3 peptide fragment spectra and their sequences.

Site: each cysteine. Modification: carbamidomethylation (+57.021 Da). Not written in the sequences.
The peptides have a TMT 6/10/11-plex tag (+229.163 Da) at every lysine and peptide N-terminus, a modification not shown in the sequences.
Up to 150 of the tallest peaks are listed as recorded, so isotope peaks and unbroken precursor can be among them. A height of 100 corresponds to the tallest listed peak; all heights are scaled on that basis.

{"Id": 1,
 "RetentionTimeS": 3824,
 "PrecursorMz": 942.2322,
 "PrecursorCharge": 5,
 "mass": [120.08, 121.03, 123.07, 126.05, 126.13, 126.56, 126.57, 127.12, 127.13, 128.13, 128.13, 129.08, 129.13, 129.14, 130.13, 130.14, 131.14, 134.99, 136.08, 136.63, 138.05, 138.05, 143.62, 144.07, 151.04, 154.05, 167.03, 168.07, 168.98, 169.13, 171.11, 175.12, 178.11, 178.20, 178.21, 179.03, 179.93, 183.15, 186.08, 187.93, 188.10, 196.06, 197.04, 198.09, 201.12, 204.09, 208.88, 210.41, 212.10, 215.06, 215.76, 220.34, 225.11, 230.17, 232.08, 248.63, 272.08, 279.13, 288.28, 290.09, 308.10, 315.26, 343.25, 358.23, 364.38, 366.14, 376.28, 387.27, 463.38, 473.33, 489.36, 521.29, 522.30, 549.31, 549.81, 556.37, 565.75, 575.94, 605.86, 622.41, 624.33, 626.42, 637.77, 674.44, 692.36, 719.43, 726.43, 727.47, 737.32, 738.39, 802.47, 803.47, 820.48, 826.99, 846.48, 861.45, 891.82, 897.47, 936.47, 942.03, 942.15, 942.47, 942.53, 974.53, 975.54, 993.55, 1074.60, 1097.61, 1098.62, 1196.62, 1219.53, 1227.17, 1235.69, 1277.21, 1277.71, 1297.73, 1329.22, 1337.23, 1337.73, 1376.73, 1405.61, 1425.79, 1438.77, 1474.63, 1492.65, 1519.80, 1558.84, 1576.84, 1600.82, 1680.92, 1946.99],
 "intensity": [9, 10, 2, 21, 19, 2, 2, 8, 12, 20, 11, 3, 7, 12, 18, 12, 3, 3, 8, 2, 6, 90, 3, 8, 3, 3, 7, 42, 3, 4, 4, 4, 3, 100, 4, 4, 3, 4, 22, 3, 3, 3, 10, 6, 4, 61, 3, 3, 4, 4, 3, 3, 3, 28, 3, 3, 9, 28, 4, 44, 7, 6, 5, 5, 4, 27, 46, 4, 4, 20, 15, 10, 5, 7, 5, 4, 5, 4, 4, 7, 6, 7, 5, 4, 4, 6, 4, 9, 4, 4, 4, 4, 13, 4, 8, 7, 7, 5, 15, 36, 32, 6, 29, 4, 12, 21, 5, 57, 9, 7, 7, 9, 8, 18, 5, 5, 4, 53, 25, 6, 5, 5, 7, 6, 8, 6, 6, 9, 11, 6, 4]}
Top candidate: VN[+2236.7623]LSFPSAQSLPASDTHLK
Reliability: 90%
Monoisotopic mass: 4706.1256 Da
Share of listed intensity explained: 51%
From protein: Pregnancy zone protein (Pzp, Q61838)
Peak identities: imm(F) 120.08, reporter ion 126.13, reporter ion 127.12, reporter ion 127.13, reporter ion 128.13, reporter ion 128.13, reporter ion 129.13, reporter ion 129.14, reporter ion 130.13, reporter ion 130.14, reporter ion 131.14, oxonium HexNAc fragment 138.05, oxonium HexNAc fragment 144.07, oxonium HexNAc-2H2O 168.07, oxonium HexNAc-H2O 186.08, LS internal 201.12, oxonium HexNAc 204.09, intact tag 230.17, oxonium NeuGc-H2O 290.09, oxonium NeuGc 308.10, oxonium HexHexNAc 366.14, y1 376.28, y2 489.36, y8++ 549.31, y8++ M+1 549.81, b3 556.37, y9++ 605.86, y3 626.42, y4 727.47, Y1+++ 891.82, y8 1097.61, y8 M+1 1098.62, Y0++ 1235.69, y10 1297.73, Y1++ 1337.23, Y1++ M+1 1337.73, y11 1425.79, Y2++ 1438.77, Y3++ 1519.80, Y4++ 1600.82, y14 1680.92

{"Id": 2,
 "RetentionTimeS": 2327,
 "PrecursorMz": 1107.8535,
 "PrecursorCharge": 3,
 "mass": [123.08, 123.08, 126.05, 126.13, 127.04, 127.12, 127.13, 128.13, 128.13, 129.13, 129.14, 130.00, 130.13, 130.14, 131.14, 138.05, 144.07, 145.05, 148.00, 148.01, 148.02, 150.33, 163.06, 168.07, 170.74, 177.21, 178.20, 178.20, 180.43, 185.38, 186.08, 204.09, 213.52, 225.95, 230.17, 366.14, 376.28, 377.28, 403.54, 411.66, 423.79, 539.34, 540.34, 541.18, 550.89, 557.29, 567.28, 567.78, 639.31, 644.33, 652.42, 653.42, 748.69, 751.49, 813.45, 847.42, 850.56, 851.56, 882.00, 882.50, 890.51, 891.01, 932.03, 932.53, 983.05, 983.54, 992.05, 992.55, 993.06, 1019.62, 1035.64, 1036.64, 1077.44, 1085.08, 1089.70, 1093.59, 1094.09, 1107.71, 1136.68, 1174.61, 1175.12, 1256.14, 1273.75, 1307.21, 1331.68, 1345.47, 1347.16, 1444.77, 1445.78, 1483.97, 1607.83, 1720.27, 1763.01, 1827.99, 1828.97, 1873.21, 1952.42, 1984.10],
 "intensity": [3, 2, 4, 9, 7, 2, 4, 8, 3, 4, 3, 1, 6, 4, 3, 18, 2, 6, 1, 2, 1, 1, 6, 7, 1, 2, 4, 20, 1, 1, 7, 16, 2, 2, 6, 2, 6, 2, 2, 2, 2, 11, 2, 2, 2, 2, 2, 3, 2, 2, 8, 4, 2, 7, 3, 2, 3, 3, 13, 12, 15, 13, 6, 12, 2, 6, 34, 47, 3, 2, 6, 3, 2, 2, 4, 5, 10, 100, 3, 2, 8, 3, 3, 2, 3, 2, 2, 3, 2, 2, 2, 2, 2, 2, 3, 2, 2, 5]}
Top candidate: YN[+1540.5285]HTGQVVIYK with an M+1 precursor
Reliability: 90%
Monoisotopic mass: 3319.5370 Da
Share of listed intensity explained: 51%
From protein: Integrin alpha-1 (Itga1, Q3V3R4)
Peak identities: reporter ion 126.13, reporter ion 127.12, reporter ion 127.13, reporter ion 128.13, reporter ion 128.13, reporter ion 129.13, reporter ion 129.14, reporter ion 130.13, reporter ion 130.14, reporter ion 131.14, oxonium HexNAc fragment 138.05, oxonium HexNAc fragment 144.07, oxonium HexNAc-2H2O 168.07, oxonium HexNAc-H2O 186.08, oxonium HexNAc 204.09, intact tag 230.17, oxonium HexHexNAc 366.14, y1 376.28, y1 M+1 377.28, y2 539.34, y2 M+1 540.34, b3 644.33, y3 652.42, y3 M+1 653.42, y4 751.49, y5 850.56, y5 M+1 851.56, Y0++ 890.51, Y0++ M+1 891.01, Y1++ 992.05, Y1++ M+1 992.55, Y1++ M+2 993.06, y7 1035.64, y7 M+1 1036.64, Y2++ 1093.59, Y2++ M+1 1094.09, y8 1136.68, Y3++ 1174.61, Y3++ M+1 1175.12, y9 1273.75

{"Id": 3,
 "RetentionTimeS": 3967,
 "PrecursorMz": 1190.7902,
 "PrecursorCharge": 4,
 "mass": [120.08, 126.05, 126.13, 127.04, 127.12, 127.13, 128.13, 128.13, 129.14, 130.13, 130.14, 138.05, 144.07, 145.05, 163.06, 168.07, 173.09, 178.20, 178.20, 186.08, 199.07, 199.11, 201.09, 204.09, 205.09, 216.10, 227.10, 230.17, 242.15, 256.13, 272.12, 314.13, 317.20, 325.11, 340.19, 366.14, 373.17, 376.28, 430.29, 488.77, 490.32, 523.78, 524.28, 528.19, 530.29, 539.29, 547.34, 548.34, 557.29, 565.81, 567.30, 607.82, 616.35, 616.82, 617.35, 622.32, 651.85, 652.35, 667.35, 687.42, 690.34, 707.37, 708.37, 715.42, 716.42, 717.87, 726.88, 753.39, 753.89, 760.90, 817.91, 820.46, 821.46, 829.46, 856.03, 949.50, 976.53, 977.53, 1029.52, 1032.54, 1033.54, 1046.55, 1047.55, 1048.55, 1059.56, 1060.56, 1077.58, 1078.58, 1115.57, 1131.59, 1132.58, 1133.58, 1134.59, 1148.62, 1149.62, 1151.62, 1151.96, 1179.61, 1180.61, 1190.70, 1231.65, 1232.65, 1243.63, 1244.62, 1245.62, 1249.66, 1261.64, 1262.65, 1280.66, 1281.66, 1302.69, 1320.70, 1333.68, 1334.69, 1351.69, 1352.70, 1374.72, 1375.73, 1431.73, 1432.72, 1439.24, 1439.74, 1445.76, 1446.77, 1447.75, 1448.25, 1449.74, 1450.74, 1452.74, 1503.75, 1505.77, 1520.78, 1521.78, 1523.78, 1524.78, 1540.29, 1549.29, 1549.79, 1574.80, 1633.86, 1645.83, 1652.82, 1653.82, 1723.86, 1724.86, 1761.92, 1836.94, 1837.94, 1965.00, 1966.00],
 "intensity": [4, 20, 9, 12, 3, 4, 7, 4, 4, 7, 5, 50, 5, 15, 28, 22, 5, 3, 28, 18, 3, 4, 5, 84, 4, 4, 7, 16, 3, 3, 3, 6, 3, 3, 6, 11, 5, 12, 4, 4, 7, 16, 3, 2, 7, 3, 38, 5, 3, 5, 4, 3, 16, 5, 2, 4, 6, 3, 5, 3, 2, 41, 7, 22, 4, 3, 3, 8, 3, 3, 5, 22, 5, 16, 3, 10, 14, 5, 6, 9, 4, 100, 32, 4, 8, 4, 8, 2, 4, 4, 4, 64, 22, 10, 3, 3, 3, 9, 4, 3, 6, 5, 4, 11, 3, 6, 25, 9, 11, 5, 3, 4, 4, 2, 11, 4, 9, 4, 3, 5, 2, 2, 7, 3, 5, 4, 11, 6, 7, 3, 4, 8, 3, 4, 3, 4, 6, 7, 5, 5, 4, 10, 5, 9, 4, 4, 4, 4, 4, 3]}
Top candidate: SLGEVN[+1864.6342]FTATAEALQSPELCGNK with an M+1 precursor
Reliability: 90%
Monoisotopic mass: 4758.1239 Da
Share of listed intensity explained: 76%
From protein: Pregnancy zone protein (Pzp, Q61838)
Peak identities: imm(F) 120.08, reporter ion 126.13, reporter ion 127.12, reporter ion 127.13, reporter ion 128.13, reporter ion 128.13, reporter ion 129.14, reporter ion 130.13, reporter ion 130.14, oxonium HexNAc fragment 138.05, oxonium HexNAc fragment 144.07, oxonium HexNAc-2H2O 168.07, TA internal 173.09, oxonium HexNAc-H2O 186.08, PE-CO internal 199.11, AE internal 201.09, oxonium HexNAc 204.09, oxonium HexNAc M+1 205.09, QS internal 216.10, PE internal 227.10, intact tag 230.17, LQ internal 242.15, AEA internal 272.12, SPE internal 314.13, b1 317.20, PEL internal 340.19, oxonium HexHexNAc 366.14, ATAE internal 373.17, y1 376.28, b2 430.29, y2 490.32, y7++ 523.78, y7++ M+1 524.28, y3 547.34, y3 M+1 548.34, y8++ 567.30, b4 616.35, b4 M+1 617.35, y9-H2O++ 622.32, a5 687.42, y4 707.37, y4 M+1 708.37, b5 715.42, b5 M+1 716.42, y5 820.46, y5 M+1 821.46, b6 829.46, y6 949.50, b7 976.53, b7 M+1 977.53, y7-NH3 1029.52, y7 1046.55, y7 M+1 1047.55, y7 M+2 1048.55, b8-H2O 1059.56, b8 1077.58, b8 M+1 1078.58, y8-H2O 1115.57, b9-NH3 1131.59, y8 1133.58, y8 M+1 1134.59, b9 1148.62, b9 M+1 1149.62, b10-H2O 1231.65, b10-H2O M+1 1232.65, y9-H2O 1243.63, y9-NH3 1244.62, y9-NH3 M+1 1245.62, b10 1249.66, y9 1261.64, y9 M+1 1262.65, y22-H2O++ 1280.66, b11-H2O 1302.69, b11 1320.70, y10 1374.72, y10 M+1 1375.73, b12-H2O 1431.73, b12-NH3 1432.72, y11 1445.76, y11 M+1 1446.77, Y0++ 1447.75, Y0++ M+1 1448.25, b12 1449.74, b12 M+1 1450.74, b13-NH3 1503.75, b13 1520.78, b13 M+1 1521.78, Y1++ 1549.29, Y1++ M+1 1549.79, y12 1574.80, b14 1633.86, y13 1645.83, b15 1761.92

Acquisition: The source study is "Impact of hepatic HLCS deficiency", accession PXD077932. The analysed material came from Mus musculus. Conditions of this sample: run type: fraction series; material: liver; genotype: Hlcs floxed; time: 24 h fasted; tmt mix: eGFP-injected control and iCre-injected Hlcs liver knockout; fraction: 5. Protein digestion was performed with trypsin. Instrument = Orbitrap Fusion Lumos; fragmentation = HCD.